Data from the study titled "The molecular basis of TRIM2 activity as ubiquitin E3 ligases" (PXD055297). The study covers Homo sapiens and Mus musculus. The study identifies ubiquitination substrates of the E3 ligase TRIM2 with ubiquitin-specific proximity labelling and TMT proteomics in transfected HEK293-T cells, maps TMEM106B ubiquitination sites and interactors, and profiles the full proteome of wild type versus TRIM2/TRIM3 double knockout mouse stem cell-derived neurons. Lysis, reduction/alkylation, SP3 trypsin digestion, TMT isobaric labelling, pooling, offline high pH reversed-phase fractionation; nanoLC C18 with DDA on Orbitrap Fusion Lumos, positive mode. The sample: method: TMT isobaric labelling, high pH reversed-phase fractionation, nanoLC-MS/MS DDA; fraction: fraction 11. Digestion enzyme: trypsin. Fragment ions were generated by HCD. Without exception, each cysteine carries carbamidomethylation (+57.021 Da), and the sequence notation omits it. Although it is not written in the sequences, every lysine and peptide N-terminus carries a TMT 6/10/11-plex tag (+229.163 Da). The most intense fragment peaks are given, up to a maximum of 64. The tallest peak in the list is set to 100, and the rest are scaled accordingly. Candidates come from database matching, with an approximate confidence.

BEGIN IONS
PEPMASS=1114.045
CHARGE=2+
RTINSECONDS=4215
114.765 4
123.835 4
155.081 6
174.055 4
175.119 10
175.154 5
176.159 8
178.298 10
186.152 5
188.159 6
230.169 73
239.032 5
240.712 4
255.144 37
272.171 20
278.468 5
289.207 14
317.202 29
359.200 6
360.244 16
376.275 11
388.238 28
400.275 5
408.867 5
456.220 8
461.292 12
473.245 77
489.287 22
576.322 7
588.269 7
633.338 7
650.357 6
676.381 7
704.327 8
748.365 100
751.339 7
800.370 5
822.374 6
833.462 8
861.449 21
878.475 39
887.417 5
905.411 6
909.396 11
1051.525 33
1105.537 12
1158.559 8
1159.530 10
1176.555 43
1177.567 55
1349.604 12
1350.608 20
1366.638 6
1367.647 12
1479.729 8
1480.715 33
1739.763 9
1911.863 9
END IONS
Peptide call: SATSGDIW(kyn)PGLSAYDNSPR 90%
PTMs: oxidation to kynurenine on W8
Calculated monoisotopic mass: 2226.0756 Da
Matched intensity: 76%
Backbone bonds with an ion: 16 of 18
Measured neutral mass: 2226.075 Da
Fragment ions:
- b6, 748.365
- y4, 473.245
- intact tag, 230.169
- y11 isotope, 1177.567
- y11, 1176.555
- y2-NH3, 255.144
- b8, 1051.525
- b1, 317.202
- b2, 388.238
- b3, 489.287
- b7, 861.449
- y2, 272.171
- y12-NH3 isotope, 1350.608
- a2, 360.244
- a1, 289.207
- a3, 461.292
- y12-NH3, 1349.604
- p-NH3^2, 1105.537
- y8, 909.396
- y1, 175.119
- y11-NH3, 1159.530
- y4-NH3, 456.220
- y11-H2O, 1158.559
- y13, 1479.729
- b5, 633.338
- y6, 751.339
- b4, 576.322
- y5, 588.269
- y12, 1366.638
- int. PG, 155.081
- y7, 822.374
- y3, 359.200